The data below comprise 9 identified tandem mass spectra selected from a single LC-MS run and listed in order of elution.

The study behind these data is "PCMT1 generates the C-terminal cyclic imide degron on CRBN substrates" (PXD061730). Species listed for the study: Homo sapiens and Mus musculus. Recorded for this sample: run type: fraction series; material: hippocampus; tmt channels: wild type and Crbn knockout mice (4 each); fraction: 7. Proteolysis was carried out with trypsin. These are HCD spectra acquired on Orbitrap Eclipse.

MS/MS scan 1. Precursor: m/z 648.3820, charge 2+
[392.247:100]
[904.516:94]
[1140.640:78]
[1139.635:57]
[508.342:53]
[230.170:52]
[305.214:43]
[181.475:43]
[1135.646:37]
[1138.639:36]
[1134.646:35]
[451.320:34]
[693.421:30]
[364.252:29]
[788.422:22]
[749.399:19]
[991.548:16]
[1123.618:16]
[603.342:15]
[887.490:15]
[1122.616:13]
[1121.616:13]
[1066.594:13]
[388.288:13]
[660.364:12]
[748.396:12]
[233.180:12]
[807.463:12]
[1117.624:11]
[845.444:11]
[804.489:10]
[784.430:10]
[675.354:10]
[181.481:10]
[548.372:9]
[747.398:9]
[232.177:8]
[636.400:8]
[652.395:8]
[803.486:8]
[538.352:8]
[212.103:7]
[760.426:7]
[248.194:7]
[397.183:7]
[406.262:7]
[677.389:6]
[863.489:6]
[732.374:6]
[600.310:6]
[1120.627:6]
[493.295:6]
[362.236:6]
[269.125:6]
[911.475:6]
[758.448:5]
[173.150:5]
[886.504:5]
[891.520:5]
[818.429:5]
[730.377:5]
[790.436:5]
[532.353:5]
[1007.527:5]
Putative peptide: (+304.21)-SPNGQGK(+304.21)
Assignment confidence: 99%
Formula: C43[13C]14H96N12[15N]4O17
Share of listed intensity explained: 43%
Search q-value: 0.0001
Labelled peaks:
[392.247:100] <b1>
[904.516:94] <y6>
[1140.640:78] <unassigned>
[1139.635:57] <unassigned>
[508.342:53] <y2>
[230.170:52] <unassigned>
[305.214:43] <tag ion>
[181.475:43] <unassigned>
[1135.646:37] <unassigned>
[1138.639:36] <unassigned>
[1134.646:35] <unassigned>
[451.320:34] <y1>
[693.421:30] <y4>
[364.252:29] <a1>
[788.422:22] <b5>
[749.399:19] <unassigned>
[991.548:16] <unassigned>
[1123.618:16] <unassigned>
[603.342:15] <b3>
[887.490:15] <y6-NH3>
[1122.616:13] <unassigned>
[1121.616:13] <unassigned>
[1066.594:13] <unassigned>
[388.288:13] <unassigned>
[660.364:12] <b4>
[748.396:12] <unassigned>
[233.180:12] <unassigned>
[807.463:12] <y5>
[1117.624:11] <unassigned>
[845.444:11] <b6>
[804.489:10] <unassigned>
[784.430:10] <unassigned>
[675.354:10] <unassigned>
[181.481:10] <unassigned>
[548.372:9] <unassigned>
[747.398:9] <unassigned>
[232.177:8] <unassigned>
[636.400:8] <y3>
[652.395:8] <unassigned>
[803.486:8] <unassigned>
[538.352:8] <unassigned>
[212.103:7] <unassigned>
[760.426:7] <a5>
[248.194:7] <unassigned>
[397.183:7] <internal-PNGQ>
[406.262:7] <unassigned>
[677.389:6] <unassigned>
[863.489:6] <unassigned>
[732.374:6] <unassigned>
[600.310:6] <unassigned>
[1120.627:6] <unassigned>
[493.295:6] <unassigned>
[362.236:6] <unassigned>
[269.125:6] <internal-PNG>
[911.475:6] <unassigned>
[758.448:5] <unassigned>
[173.150:5] <unassigned>
[886.504:5] <unassigned>
[891.520:5] <unassigned>
[818.429:5] <unassigned>
[730.377:5] <unassigned>
[790.436:5] <y5-NH3>
[532.353:5] <unassigned>
[1007.527:5] <unassigned>

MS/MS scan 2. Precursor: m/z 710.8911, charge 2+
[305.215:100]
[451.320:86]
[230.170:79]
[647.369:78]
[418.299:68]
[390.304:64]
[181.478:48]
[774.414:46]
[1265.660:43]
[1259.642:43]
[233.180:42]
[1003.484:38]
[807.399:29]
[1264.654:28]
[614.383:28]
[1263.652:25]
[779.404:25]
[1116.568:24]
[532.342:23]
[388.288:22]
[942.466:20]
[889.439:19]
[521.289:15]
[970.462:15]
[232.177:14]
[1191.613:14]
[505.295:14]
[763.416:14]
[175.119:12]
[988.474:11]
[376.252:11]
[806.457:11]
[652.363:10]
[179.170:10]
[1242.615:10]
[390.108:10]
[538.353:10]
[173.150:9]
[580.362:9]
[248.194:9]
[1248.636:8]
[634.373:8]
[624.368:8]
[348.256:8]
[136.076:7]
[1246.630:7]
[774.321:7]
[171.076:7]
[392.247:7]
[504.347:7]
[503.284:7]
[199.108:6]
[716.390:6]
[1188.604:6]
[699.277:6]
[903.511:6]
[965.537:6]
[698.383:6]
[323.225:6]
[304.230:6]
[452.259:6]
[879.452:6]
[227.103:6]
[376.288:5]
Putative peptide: (+304.21)-AEFAC(+57.02)SK(+304.21)
Assignment confidence: 90%
Formula: C50[13C]14H103N11[15N]4O18S
Share of listed intensity explained: 21%
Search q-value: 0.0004
Labelled peaks:
[305.215:100] <tag ion>
[451.320:86] <y1>
[230.170:79] <unassigned>
[647.369:78] <unassigned>
[418.299:68] <unassigned>
[390.304:64] <unassigned>
[181.478:48] <unassigned>
[774.414:46] <unassigned>
[1265.660:43] <unassigned>
[1259.642:43] <unassigned>
[233.180:42] <unassigned>
[1003.484:38] <unassigned>
[807.399:29] <unassigned>
[1264.654:28] <unassigned>
[614.383:28] <unassigned>
[1263.652:25] <unassigned>
[779.404:25] <unassigned>
[1116.568:24] <unassigned>
[532.342:23] <unassigned>
[388.288:22] <unassigned>
[942.466:20] <a6>
[889.439:19] <unassigned>
[521.289:15] <unassigned>
[970.462:15] <b6>
[232.177:14] <unassigned>
[1191.613:14] <unassigned>
[505.295:14] <b2>
[763.416:14] <unassigned>
[175.119:12] <unassigned>
[988.474:11] <unassigned>
[376.252:11] <b1>
[806.457:11] <unassigned>
[652.363:10] <b3>
[179.170:10] <unassigned>
[1242.615:10] <unassigned>
[390.108:10] <unassigned>
[538.353:10] <y2>
[173.150:9] <unassigned>
[580.362:9] <unassigned>
[248.194:9] <unassigned>
[1248.636:8] <unassigned>
[634.373:8] <unassigned>
[624.368:8] <a3>
[348.256:8] <a1>
[136.076:7] <unassigned>
[1246.630:7] <unassigned>
[774.321:7] <unassigned>
[171.076:7] <unassigned>
[392.247:7] <unassigned>
[504.347:7] <unassigned>
[503.284:7] <unassigned>
[199.108:6] <unassigned>
[716.390:6] <unassigned>
[1188.604:6] <unassigned>
[699.277:6] <unassigned>
[903.511:6] <unassigned>
[965.537:6] <unassigned>
[698.383:6] <y3>
[323.225:6] <unassigned>
[304.230:6] <unassigned>
[452.259:6] <unassigned>
[879.452:6] <unassigned>
[227.103:6] <unassigned>
[376.288:5] <unassigned>

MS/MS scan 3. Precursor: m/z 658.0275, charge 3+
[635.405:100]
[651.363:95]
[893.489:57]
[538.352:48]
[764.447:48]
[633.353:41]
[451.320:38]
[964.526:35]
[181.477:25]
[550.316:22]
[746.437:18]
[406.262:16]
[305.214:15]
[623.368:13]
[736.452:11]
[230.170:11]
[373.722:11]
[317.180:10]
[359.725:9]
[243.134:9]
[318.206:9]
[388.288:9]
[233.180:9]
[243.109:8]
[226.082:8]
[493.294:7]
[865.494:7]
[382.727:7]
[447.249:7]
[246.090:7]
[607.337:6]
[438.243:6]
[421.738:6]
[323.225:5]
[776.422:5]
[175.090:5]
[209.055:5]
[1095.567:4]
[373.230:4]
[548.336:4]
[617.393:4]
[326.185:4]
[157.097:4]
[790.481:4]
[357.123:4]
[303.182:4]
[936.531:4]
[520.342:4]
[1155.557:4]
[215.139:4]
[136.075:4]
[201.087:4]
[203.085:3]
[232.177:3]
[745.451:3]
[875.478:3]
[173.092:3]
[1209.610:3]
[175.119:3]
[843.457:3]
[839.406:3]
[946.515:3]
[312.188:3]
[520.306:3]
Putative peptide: (+304.21)-TSGTLEAMNQPSK(+304.21)
Assignment confidence: 99%
Formula: C71[13C]14H144N18[15N]4O28S
Share of listed intensity explained: 79%
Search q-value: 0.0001
Labelled peaks:
[635.405:100] <y3>
[651.363:95] <b4>
[893.489:57] <b6>
[538.352:48] <y2>
[764.447:48] <b5>
[633.353:41] <b4-H2O>
[451.320:38] <y1>
[964.526:35] <b7>
[181.477:25] <unassigned>
[550.316:22] <b3>
[746.437:18] <b5-H2O>
[406.262:16] <b1>
[305.214:15] <tag ion>
[623.368:13] <a4>
[736.452:11] <a5>
[230.170:11] <unassigned>
[373.722:11] <y4-NH3(2+)>
[317.180:10] <unassigned>
[359.725:9] <unassigned>
[243.134:9] <internal-LE>
[318.206:9] <y3(2+)>
[388.288:9] <unassigned>
[233.180:9] <unassigned>
[243.109:8] <internal-NQ>
[226.082:8] <unassigned>
[493.294:7] <b2>
[865.494:7] <a6>
[382.727:7] <unassigned>
[447.249:7] <unassigned>
[246.090:7] <internal-MN>
[607.337:6] <unassigned>
[438.243:6] <unassigned>
[421.738:6] <unassigned>
[323.225:5] <unassigned>
[776.422:5] <unassigned>
[175.090:5] <internal-AM-CO>
[209.055:5] <unassigned>
[1095.567:4] <b8>
[373.230:4] <y4-H2O(2+)>
[548.336:4] <unassigned>
[617.393:4] <y3-H2O>
[326.185:4] <unassigned>
[157.097:4] <unassigned>
[790.481:4] <unassigned>
[357.123:4] <unassigned>
[303.182:4] <unassigned>
[936.531:4] <a7>
[520.342:4] <y2-H2O>
[1155.557:4] <unassigned>
[215.139:4] <internal-TL>
[136.075:4] <unassigned>
[201.087:4] <internal-EA>
[203.085:3] <internal-AM>
[232.177:3] <unassigned>
[745.451:3] <y4-H2O>
[875.478:3] <b6-H2O>
[173.092:3] <internal-EA-CO>
[1209.610:3] <b9>
[175.119:3] <unassigned>
[843.457:3] <unassigned>
[839.406:3] <unassigned>
[946.515:3] <b7-H2O>
[312.188:3] <unassigned>
[520.306:3] <unassigned>

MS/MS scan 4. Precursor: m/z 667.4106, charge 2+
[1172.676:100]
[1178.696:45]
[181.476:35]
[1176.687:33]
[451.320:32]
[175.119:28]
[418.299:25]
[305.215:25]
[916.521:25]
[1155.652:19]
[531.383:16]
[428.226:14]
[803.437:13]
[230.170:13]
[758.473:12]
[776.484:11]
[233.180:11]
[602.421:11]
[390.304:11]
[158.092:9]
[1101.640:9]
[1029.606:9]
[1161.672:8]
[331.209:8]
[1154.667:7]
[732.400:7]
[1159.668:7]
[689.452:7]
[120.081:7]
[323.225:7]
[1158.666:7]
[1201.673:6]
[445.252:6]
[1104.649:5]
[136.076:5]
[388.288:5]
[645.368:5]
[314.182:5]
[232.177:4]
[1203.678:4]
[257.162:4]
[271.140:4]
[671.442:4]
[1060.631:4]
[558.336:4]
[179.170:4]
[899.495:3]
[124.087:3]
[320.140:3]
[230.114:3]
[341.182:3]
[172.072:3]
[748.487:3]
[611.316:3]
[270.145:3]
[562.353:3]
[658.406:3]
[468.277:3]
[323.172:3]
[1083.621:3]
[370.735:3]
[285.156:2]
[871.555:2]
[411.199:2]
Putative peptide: (+304.21)-LLASSINGVR
Assignment confidence: 99%
Formula: C52[13C]7H105N15[15N]2O17
Share of listed intensity explained: 39%
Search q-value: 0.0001
Labelled peaks:
[1172.676:100] <unassigned>
[1178.696:45] <unassigned>
[181.476:35] <unassigned>
[1176.687:33] <unassigned>
[451.320:32] <unassigned>
[175.119:28] <y1>
[418.299:25] <b1>
[305.215:25] <tag ion>
[916.521:25] <y9>
[1155.652:19] <unassigned>
[531.383:16] <b2>
[428.226:14] <y4-NH3>
[803.437:13] <y8>
[230.170:13] <unassigned>
[758.473:12] <b5-H2O>
[776.484:11] <b5>
[233.180:11] <unassigned>
[602.421:11] <b3>
[390.304:11] <a1>
[158.092:9] <y1-NH3>
[1101.640:9] <unassigned>
[1029.606:9] <unassigned>
[1161.672:8] <unassigned>
[331.209:8] <y3>
[1154.667:7] <unassigned>
[732.400:7] <y7>
[1159.668:7] <unassigned>
[689.452:7] <b4>
[120.081:7] <unassigned>
[323.225:7] <unassigned>
[1158.666:7] <unassigned>
[1201.673:6] <unassigned>
[445.252:6] <y4>
[1104.649:5] <unassigned>
[136.076:5] <unassigned>
[388.288:5] <unassigned>
[645.368:5] <y6>
[314.182:5] <y3-NH3>
[232.177:4] <unassigned>
[1203.678:4] <unassigned>
[257.162:4] <y2-NH3>
[271.140:4] <internal-NGV>
[671.442:4] <b4-H2O>
[1060.631:4] <b8>
[558.336:4] <y5>
[179.170:4] <unassigned>
[899.495:3] <y9-NH3>
[124.087:3] <unassigned>
[320.140:3] <unassigned>
[230.114:3] <unassigned>
[341.182:3] <unassigned>
[172.072:3] <unassigned>
[748.487:3] <a5>
[611.316:3] <unassigned>
[270.145:3] <unassigned>
[562.353:3] <unassigned>
[658.406:3] <precursor-H2O(2+)>
[468.277:3] <unassigned>
[323.172:3] <unassigned>
[1083.621:3] <unassigned>
[370.735:3] <unassigned>
[285.156:2] <internal-ING>
[871.555:2] <b6-H2O>
[411.199:2] <unassigned>

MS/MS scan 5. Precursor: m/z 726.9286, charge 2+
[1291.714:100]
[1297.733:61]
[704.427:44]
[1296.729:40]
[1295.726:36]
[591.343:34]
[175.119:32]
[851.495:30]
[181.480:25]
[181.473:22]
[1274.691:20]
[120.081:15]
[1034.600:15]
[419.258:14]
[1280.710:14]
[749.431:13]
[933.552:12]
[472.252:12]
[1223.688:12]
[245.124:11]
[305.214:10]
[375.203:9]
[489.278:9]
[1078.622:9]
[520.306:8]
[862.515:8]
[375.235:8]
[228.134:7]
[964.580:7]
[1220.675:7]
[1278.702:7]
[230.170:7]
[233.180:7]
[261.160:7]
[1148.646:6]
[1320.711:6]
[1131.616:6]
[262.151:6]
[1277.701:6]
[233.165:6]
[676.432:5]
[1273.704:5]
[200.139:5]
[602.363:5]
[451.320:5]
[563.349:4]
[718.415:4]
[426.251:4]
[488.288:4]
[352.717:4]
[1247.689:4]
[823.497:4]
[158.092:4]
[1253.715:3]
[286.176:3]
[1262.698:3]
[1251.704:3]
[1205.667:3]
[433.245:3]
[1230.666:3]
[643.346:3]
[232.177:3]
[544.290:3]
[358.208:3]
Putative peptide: (+304.21)-NTAIFINISR
Assignment confidence: 99%
Formula: C59[13C]7H110N16[15N]2O18
Share of listed intensity explained: 43%
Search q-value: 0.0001
Labelled peaks:
[1291.714:100] <unassigned>
[1297.733:61] <unassigned>
[704.427:44] <b4>
[1296.729:40] <unassigned>
[1295.726:36] <unassigned>
[591.343:34] <b3>
[175.119:32] <y1>
[851.495:30] <b5>
[181.480:25] <unassigned>
[181.473:22] <unassigned>
[1274.691:20] <unassigned>
[120.081:15] <imm(F)>
[1034.600:15] <y9>
[419.258:14] <b1>
[1280.710:14] <unassigned>
[749.431:13] <y6>
[933.552:12] <y8>
[472.252:12] <y4-NH3>
[1223.688:12] <unassigned>
[245.124:11] <y2-NH3>
[305.214:10] <tag ion>
[375.203:9] <internal-FIN>
[489.278:9] <y4>
[1078.622:9] <b7>
[520.306:8] <b2>
[862.515:8] <y7>
[375.235:8] <y3>
[228.134:7] <unassigned>
[964.580:7] <b6>
[1220.675:7] <unassigned>
[1278.702:7] <unassigned>
[230.170:7] <unassigned>
[233.180:7] <unassigned>
[261.160:7] <unassigned>
[1148.646:6] <unassigned>
[1320.711:6] <unassigned>
[1131.616:6] <unassigned>
[262.151:6] <y2>
[1277.701:6] <unassigned>
[233.165:6] <unassigned>
[676.432:5] <a4>
[1273.704:5] <unassigned>
[200.139:5] <unassigned>
[602.363:5] <y5>
[451.320:5] <unassigned>
[563.349:4] <a3>
[718.415:4] <precursor-NH3(2+)>
[426.251:4] <unassigned>
[488.288:4] <internal-IFIN>
[352.717:4] <unassigned>
[1247.689:4] <unassigned>
[823.497:4] <a5>
[158.092:4] <y1-NH3>
[1253.715:3] <unassigned>
[286.176:3] <internal-TAI>
[1262.698:3] <unassigned>
[1251.704:3] <unassigned>
[1205.667:3] <unassigned>
[433.245:3] <internal-TAIF>
[1230.666:3] <unassigned>
[643.346:3] <unassigned>
[232.177:3] <unassigned>
[544.290:3] <unassigned>
[358.208:3] <y3-NH3>

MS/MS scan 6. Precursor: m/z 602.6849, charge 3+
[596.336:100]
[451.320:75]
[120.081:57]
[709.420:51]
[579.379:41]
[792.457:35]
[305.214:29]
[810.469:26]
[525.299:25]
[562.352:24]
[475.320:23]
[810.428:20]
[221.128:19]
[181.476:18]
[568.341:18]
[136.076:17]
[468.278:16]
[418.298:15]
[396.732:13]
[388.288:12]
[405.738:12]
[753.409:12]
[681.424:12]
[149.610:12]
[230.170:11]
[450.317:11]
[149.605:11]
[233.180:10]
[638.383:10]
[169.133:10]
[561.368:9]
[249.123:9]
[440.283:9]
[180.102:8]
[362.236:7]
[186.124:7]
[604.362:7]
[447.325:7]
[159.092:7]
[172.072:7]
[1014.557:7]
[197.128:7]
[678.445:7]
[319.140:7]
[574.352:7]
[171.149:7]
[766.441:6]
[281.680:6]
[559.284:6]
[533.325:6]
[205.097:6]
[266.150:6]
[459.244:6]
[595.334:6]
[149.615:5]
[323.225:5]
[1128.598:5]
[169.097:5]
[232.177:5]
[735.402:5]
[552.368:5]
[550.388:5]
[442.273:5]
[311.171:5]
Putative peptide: (+304.21)-YGAITFGNVQK(+304.21)
Assignment confidence: 99%
Formula: C71[13C]14H134N16[15N]4O22
Share of listed intensity explained: 64%
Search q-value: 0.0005
Labelled peaks:
[596.336:100] <b3>
[451.320:75] <y1>
[120.081:57] <imm(F)>
[709.420:51] <b4>
[579.379:41] <y2>
[792.457:35] <b5-H2O>
[305.214:29] <tag ion>
[810.469:26] <b5>
[525.299:25] <b2>
[562.352:24] <y2-NH3>
[475.320:23] <unassigned>
[810.428:20] <unassigned>
[221.128:19] <internal-TF-CO>
[181.476:18] <unassigned>
[568.341:18] <a3>
[136.076:17] <imm(Y)>
[468.278:16] <b1>
[418.298:15] <unassigned>
[396.732:13] <unassigned>
[388.288:12] <unassigned>
[405.738:12] <unassigned>
[753.409:12] <unassigned>
[681.424:12] <a4>
[149.610:12] <unassigned>
[230.170:11] <unassigned>
[450.317:11] <unassigned>
[149.605:11] <unassigned>
[233.180:10] <unassigned>
[638.383:10] <unassigned>
[169.133:10] <unassigned>
[561.368:9] <y2-H2O>
[249.123:9] <internal-TF>
[440.283:9] <a1>
[180.102:8] <unassigned>
[362.236:7] <unassigned>
[186.124:7] <unassigned>
[604.362:7] <unassigned>
[447.325:7] <unassigned>
[159.092:7] <unassigned>
[172.072:7] <internal-GN>
[1014.557:7] <b7>
[197.128:7] <unassigned>
[678.445:7] <y3>
[319.140:7] <internal-FGN>
[574.352:7] <unassigned>
[171.149:7] <unassigned>
[766.441:6] <unassigned>
[281.680:6] <y2-NH3(2+)>
[559.284:6] <unassigned>
[533.325:6] <unassigned>
[205.097:6] <internal-FG>
[266.150:6] <unassigned>
[459.244:6] <unassigned>
[595.334:6] <unassigned>
[149.615:5] <unassigned>
[323.225:5] <unassigned>
[1128.598:5] <b8>
[169.097:5] <unassigned>
[232.177:5] <unassigned>
[735.402:5] <unassigned>
[552.368:5] <unassigned>
[550.388:5] <unassigned>
[442.273:5] <unassigned>
[311.171:5] <unassigned>

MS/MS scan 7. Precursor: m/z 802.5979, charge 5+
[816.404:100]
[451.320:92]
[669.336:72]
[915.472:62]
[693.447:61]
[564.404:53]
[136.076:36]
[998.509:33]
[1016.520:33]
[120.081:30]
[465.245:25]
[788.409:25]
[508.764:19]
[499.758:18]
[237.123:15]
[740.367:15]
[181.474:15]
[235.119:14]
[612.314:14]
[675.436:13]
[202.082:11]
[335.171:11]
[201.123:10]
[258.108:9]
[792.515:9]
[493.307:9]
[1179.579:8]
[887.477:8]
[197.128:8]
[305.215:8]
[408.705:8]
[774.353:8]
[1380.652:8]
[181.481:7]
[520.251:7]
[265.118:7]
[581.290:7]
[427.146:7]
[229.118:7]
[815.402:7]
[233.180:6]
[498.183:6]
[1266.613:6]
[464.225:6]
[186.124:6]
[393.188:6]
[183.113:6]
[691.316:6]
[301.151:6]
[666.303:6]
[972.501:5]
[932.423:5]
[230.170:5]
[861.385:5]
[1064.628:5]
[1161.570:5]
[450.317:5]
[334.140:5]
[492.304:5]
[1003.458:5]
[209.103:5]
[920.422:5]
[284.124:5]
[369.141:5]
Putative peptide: (+304.21)-C(+57.02)FGFVTYSNVEEADAAMAASPHAVDGNTVELK(+304.21)
Assignment confidence: 90%
Formula: C163[13C]14H272N40[15N]4O57S2
Share of listed intensity explained: 78%
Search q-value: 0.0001
Labelled peaks:
[816.404:100] <b4>
[451.320:92] <y1>
[669.336:72] <b3>
[915.472:62] <b5>
[693.447:61] <y3>
[564.404:53] <y2>
[136.076:36] <imm(Y)>
[998.509:33] <b6-H2O>
[1016.520:33] <b6>
[120.081:30] <imm(F)>
[465.245:25] <b1>
[788.409:25] <a4>
[508.764:19] <unassigned>
[499.758:18] <unassigned>
[237.123:15] <internal-TY-CO>
[740.367:15] <unassigned>
[181.474:15] <unassigned>
[235.119:14] <internal-PH>
[612.314:14] <b2>
[675.436:13] <y3-H2O>
[202.082:11] <internal-SN>
[335.171:11] <unassigned>
[201.123:10] <internal-VT>
[258.108:9] <internal-ADA>
[792.515:9] <y4>
[493.307:9] <unassigned>
[1179.579:8] <b7>
[887.477:8] <a5>
[197.128:8] <unassigned>
[305.215:8] <tag ion>
[408.705:8] <unassigned>
[774.353:8] <unassigned>
[1380.652:8] <b9>
[181.481:7] <unassigned>
[520.251:7] <internal-PHAVD>
[265.118:7] <internal-TY>
[581.290:7] <unassigned>
[427.146:7] <unassigned>
[229.118:7] <internal-VE>
[815.402:7] <unassigned>
[233.180:6] <unassigned>
[498.183:6] <unassigned>
[1266.613:6] <b8>
[464.225:6] <unassigned>
[186.124:6] <unassigned>
[393.188:6] <internal-ASPH>
[183.113:6] <internal-VT-H2O>
[691.316:6] <unassigned>
[301.151:6] <internal-SNV>
[666.303:6] <unassigned>
[972.501:5] <unassigned>
[932.423:5] <unassigned>
[230.170:5] <unassigned>
[861.385:5] <unassigned>
[1064.628:5] <y7>
[1161.570:5] <b7-H2O>
[450.317:5] <unassigned>
[334.140:5] <unassigned>
[492.304:5] <unassigned>
[1003.458:5] <unassigned>
[209.103:5] <internal-HA>
[920.422:5] <unassigned>
[284.124:5] <unassigned>
[369.141:5] <unassigned>

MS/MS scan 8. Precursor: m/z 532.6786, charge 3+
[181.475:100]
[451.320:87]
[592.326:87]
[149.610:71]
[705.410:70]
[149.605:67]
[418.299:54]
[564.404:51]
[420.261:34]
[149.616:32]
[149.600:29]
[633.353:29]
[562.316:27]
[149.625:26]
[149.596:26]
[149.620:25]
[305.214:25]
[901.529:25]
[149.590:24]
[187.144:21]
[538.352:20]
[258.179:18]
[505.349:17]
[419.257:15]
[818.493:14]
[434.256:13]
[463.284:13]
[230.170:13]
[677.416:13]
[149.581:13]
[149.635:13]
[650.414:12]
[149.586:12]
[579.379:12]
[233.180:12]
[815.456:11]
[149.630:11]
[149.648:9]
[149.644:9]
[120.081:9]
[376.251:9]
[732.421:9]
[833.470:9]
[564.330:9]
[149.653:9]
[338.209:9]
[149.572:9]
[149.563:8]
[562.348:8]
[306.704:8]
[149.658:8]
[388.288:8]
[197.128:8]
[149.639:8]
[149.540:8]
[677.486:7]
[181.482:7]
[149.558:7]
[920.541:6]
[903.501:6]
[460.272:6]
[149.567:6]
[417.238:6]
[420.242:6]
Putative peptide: (+304.21)-ASELLTLLK(+304.21)
Assignment confidence: 99%
Formula: C61[13C]14H132N12[15N]4O20
Share of listed intensity explained: 30%
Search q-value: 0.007
Labelled peaks:
[181.475:100] <unassigned>
[451.320:87] <y1>
[592.326:87] <b3>
[149.610:71] <unassigned>
[705.410:70] <b4>
[149.605:67] <unassigned>
[418.299:54] <unassigned>
[564.404:51] <y2>
[420.261:34] <unassigned>
[149.616:32] <unassigned>
[149.600:29] <unassigned>
[633.353:29] <unassigned>
[562.316:27] <unassigned>
[149.625:26] <unassigned>
[149.596:26] <unassigned>
[149.620:25] <unassigned>
[305.214:25] <tag ion>
[901.529:25] <b6-H2O>
[149.590:24] <unassigned>
[187.144:21] <unassigned>
[538.352:20] <unassigned>
[258.179:18] <unassigned>
[505.349:17] <unassigned>
[419.257:15] <unassigned>
[818.493:14] <b5>
[434.256:13] <unassigned>
[463.284:13] <b2>
[230.170:13] <unassigned>
[677.416:13] <a4>
[149.581:13] <unassigned>
[149.635:13] <unassigned>
[650.414:12] <unassigned>
[149.586:12] <unassigned>
[579.379:12] <unassigned>
[233.180:12] <unassigned>
[815.456:11] <unassigned>
[149.630:11] <unassigned>
[149.648:9] <unassigned>
[149.644:9] <unassigned>
[120.081:9] <unassigned>
[376.251:9] <b1>
[732.421:9] <unassigned>
[833.470:9] <unassigned>
[564.330:9] <a3>
[149.653:9] <unassigned>
[338.209:9] <unassigned>
[149.572:9] <unassigned>
[149.563:8] <unassigned>
[562.348:8] <unassigned>
[306.704:8] <unassigned>
[149.658:8] <unassigned>
[388.288:8] <unassigned>
[197.128:8] <unassigned>
[149.639:8] <unassigned>
[149.540:8] <unassigned>
[677.486:7] <y3>
[181.482:7] <unassigned>
[149.558:7] <unassigned>
[920.541:6] <unassigned>
[903.501:6] <unassigned>
[460.272:6] <unassigned>
[149.567:6] <unassigned>
[417.238:6] <unassigned>
[420.242:6] <unassigned>

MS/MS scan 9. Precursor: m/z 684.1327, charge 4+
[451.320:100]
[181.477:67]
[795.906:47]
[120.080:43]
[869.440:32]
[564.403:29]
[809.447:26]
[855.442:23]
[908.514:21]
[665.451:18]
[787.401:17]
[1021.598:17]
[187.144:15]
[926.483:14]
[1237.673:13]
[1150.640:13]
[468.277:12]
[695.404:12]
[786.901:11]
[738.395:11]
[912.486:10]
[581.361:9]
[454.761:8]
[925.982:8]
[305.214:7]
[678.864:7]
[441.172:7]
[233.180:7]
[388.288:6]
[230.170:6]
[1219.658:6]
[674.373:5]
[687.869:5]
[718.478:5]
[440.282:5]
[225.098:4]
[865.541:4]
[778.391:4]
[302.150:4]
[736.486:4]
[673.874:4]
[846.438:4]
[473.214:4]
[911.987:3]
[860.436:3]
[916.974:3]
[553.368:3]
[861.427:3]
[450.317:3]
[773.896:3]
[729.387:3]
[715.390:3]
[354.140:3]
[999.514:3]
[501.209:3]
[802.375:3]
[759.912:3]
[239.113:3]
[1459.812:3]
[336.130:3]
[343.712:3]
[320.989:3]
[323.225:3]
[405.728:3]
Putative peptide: (+304.21)-YLNNVIESHTDFIFATIK(+304.21)
Assignment confidence: 99%
Formula: C115[13C]14H199N25[15N]4O35
Share of listed intensity explained: 73%
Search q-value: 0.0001
Labelled peaks:
[451.320:100] <y1>
[181.477:67] <unassigned>
[795.906:47] <b11(2+)>
[120.080:43] <imm(F)>
[869.440:32] <b12(2+)>
[564.403:29] <y2>
[809.447:26] <b4>
[855.442:23] <unassigned>
[908.514:21] <b5>
[665.451:18] <y3>
[787.401:17] <b11-NH3(2+)>
[1021.598:17] <b6>
[187.144:15] <unassigned>
[926.483:14] <b13(2+) isotope>
[1237.673:13] <b8>
[1150.640:13] <b7>
[468.277:12] <b1>
[695.404:12] <b3>
[786.901:11] <b11-H2O(2+)>
[738.395:11] <b10(2+)>
[912.486:10] <unassigned>
[581.361:9] <b2>
[454.761:8] <unassigned>
[925.982:8] <b13(2+)>
[305.214:7] <tag ion>
[678.864:7] <b9-H2O(2+)>
[441.172:7] <internal-SHTD>
[233.180:7] <unassigned>
[388.288:6] <unassigned>
[230.170:6] <unassigned>
[1219.658:6] <b8-H2O>
[674.373:5] <unassigned>
[687.869:5] <b9(2+)>
[718.478:5] <y4-H2O>
[440.282:5] <a1>
[225.098:4] <internal-SH>
[865.541:4] <y5-H2O>
[778.391:4] <unassigned>
[302.150:4] <unassigned>
[736.486:4] <y4>
[673.874:4] <unassigned>
[846.438:4] <unassigned>
[473.214:4] <unassigned>
[911.987:3] <unassigned>
[860.436:3] <b12-H2O(2+)>
[916.974:3] <b13-H2O(2+)>
[553.368:3] <a2>
[861.427:3] <unassigned>
[450.317:3] <unassigned>
[773.896:3] <unassigned>
[729.387:3] <b10-H2O(2+)>
[715.390:3] <unassigned>
[354.140:3] <internal-ESH>
[999.514:3] <b14(2+)>
[501.209:3] <internal-HTDF>
[802.375:3] <unassigned>
[759.912:3] <unassigned>
[239.113:3] <internal-HT>
[1459.812:3] <unassigned>
[336.130:3] <internal-ESH-H2O>
[343.712:3] <unassigned>
[320.989:3] <unassigned>
[323.225:3] <unassigned>
[405.728:3] <unassigned>